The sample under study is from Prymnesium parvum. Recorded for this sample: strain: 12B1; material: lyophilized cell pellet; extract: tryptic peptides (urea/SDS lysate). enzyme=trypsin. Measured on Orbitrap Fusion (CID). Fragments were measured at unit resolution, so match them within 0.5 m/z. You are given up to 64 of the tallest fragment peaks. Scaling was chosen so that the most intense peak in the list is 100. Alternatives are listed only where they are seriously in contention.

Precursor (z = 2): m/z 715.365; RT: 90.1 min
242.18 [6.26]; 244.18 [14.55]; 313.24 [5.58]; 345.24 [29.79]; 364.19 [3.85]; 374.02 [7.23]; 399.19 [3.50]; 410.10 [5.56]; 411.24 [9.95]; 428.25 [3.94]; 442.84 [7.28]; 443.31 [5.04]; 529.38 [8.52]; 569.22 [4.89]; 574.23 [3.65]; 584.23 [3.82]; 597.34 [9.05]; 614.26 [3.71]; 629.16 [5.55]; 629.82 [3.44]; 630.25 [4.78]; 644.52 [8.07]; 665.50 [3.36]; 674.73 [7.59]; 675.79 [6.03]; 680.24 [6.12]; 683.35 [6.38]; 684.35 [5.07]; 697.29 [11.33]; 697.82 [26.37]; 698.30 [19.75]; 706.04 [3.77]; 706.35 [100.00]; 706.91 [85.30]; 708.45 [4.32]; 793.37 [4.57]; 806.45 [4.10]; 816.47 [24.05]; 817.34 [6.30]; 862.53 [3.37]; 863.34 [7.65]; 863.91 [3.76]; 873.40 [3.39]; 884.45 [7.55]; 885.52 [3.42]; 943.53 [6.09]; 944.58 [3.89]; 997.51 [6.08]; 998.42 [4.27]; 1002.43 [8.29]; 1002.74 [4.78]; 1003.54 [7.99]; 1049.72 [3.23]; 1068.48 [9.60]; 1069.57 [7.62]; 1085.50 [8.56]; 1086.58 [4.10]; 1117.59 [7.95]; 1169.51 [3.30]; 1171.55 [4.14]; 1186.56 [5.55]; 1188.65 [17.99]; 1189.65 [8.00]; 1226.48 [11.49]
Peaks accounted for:
244.18	y2 +PK
345.24	y3 +T
529.38	y5 +LA
644.52	y6 +D
816.47	y8 +TA
1002.43	y9 +W
1117.59	y10 +D
1188.65	y11 +A
242.18	b2 +QL
313.24	b3 +A
428.25	b4 +D
614.26	b5 +W
1085.50	b10
1186.56	b11 +T
1171.55	y11-NH3
411.24	b4-NH3
597.34	b5-NH3
697.29	b6-H2O
698.30	b6-NH3
884.45	b8-NH3
997.51	b9-NH3
1068.48	b10-NH3
1169.51	b11-NH3
873.40	a8
706.35	prec-H2O++
817.34	y8 iso1
885.52	b8-NH3 iso1
998.42	b9-NH3 iso1
1069.57	b10-NH3 iso1
1086.58	b10 iso1
1189.65	y11 iso1
Possible identities:
1) QLADWTADLATPK [0.99]
PTMs: none
Calculated mass: 1428.7249 Da
Intensity explained: 58%
Bonds covered: 8 of 12
Protein: Uncharacterized protein (AB1Y20_001598, A0AB34K876)
Position in protein: 4343-4355
Protein's organism: Prymnesium parvum
Order taken from the database: Q1-L2, T6-A7, L9-A10, P12-K13